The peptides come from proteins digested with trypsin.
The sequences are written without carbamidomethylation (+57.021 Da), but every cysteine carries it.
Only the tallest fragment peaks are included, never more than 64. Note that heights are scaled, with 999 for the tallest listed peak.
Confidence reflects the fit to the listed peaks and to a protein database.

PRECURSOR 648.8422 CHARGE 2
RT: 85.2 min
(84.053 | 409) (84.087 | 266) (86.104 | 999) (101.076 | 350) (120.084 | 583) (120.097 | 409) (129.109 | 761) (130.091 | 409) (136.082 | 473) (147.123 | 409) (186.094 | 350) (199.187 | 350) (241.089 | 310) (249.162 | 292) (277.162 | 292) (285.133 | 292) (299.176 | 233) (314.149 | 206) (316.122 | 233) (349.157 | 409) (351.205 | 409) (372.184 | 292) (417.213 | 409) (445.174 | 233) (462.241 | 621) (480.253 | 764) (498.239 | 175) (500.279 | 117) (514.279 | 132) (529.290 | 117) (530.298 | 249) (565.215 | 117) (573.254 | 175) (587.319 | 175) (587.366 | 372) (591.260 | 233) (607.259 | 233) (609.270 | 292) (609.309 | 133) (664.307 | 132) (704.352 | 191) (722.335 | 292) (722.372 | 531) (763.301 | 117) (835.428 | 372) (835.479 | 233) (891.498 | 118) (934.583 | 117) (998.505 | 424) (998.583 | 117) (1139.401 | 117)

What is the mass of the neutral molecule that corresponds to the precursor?
Result 1295.670 Da; calc: (m/z − 1.00728) × 2.

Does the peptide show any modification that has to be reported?
No modification to report.

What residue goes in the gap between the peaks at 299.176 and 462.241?
That is a gap of 163.065, so it matches tyrosine (Y) (residue mass 163.063).

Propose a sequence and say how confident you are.
LGQYLIEEGFK (almost certain)

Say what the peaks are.
120.084	immonium F
130.091	y1-17
277.162	y2-17
299.176	b3
316.122	int. EEG
349.157	int. GQY
351.205	y3
372.184	int. IEE
462.241	b4
480.253	y4
591.260	y5-18
609.270	y5
704.352	y6-18
722.372	y6
835.479	y7
998.505	y8

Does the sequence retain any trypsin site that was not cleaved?
None present.

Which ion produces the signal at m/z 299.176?
The ion observed at m/z 299.176 is b3. It represents the first 3 residues (LGQ), charge 1+.